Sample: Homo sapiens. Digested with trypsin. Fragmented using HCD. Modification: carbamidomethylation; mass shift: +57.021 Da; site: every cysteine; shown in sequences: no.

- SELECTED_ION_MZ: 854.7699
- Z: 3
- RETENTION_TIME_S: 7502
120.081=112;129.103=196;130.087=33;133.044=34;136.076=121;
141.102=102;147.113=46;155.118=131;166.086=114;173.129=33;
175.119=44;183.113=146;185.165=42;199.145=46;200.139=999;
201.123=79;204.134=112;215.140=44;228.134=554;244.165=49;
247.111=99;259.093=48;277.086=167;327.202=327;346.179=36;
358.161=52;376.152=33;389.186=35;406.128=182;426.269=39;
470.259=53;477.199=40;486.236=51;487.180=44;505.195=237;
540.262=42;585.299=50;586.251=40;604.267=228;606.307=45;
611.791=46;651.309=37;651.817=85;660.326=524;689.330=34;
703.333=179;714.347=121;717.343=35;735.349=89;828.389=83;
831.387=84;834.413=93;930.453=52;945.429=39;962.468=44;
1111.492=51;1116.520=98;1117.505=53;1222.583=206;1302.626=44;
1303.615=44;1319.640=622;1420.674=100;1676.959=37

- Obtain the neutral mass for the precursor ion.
  Using (m/z − 1.00728) × 3, the mass is 2561.288 Da.

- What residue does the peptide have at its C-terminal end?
  Lysine, written K.

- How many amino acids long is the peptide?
  Residues: 22.

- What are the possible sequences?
  NIVVM(+15.99)EEVVITPPYQVENCKGK
How sure: high, 99%

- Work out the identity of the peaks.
  * 129.103 = y1-18
* 130.087 = y1-17
* 133.044 = imm C(cam)
* 136.076 = imm Y
* 147.113 = y1
* 199.145 = int(VV)
* 200.139 = a2
* 204.134 = y2
* 215.140 = int(IT)
* 228.134 = b2
* 247.111 = int(VM(+15.99))
* 259.093 = int(EE)
* 277.086 = int(M(+15.99)E)
* 327.202 = b3
* 346.179 = int(VVM(+15.99))
* 358.161 = int(EEV)
* 376.152 = int(VM(+15.99)E)
* 406.128 = int(M(+15.99)EE)
* 426.269 = b4
* 486.236 = int(PPYQ)
* 505.195 = int(VM(+15.99)EE)
* 585.299 = int(PPYQV)
* 606.307 = y5
* 611.791 = y10^2
* 651.309 = y11-18^2
* 651.817 = y11-17^2
* 660.326 = y11^2
* 714.347 = int(PPYQVE)
* 717.343 = y6-18
* 735.349 = y6
* 831.387 = b7
* 834.413 = y7
* 930.453 = b8
* 945.429 = y8-17
* 962.468 = y8
* 1222.583 = y10
* 1302.626 = y11-17
* 1319.640 = y11
* 1420.674 = y12

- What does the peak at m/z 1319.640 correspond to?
  The identity of the m/z 1319.640 peak is y11: the last 11 residues (PPYQVENCKGK), charge 1+.

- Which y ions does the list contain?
  y1, y2, y5, y6, y7, y8, y10, y11 and y12.

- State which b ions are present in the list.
  b2, b3, b4, b7 and b8.